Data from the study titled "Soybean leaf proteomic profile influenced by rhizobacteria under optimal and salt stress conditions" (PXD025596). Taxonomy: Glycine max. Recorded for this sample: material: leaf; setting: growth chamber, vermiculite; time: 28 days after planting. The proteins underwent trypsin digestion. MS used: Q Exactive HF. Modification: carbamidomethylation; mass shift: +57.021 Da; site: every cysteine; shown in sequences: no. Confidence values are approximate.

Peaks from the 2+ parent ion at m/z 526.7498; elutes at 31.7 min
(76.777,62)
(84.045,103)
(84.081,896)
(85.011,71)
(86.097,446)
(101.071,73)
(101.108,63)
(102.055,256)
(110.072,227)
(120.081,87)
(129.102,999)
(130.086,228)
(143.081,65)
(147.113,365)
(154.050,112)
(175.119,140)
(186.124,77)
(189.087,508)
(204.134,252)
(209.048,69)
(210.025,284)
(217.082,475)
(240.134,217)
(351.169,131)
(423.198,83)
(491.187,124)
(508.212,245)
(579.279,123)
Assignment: SEEKDLM[+15.9949]GK
Probability correct: 99%
Close rivals: none found
Calculated mass: 1051.4856 Da; Intensity explained: 73%; Observed mass: 1051.485 Da
Assigned peaks:
147.113: y1
204.134: y2
351.169: y3
579.279: y5
217.082: b2
129.102: y1-H2O
130.086: y1-NH3
186.124: y2-H2O
189.087: a2
84.045: E-H2O immonium
84.081: K-NH3 immonium
86.097: L/I immonium
101.108: K immonium
102.055: E immonium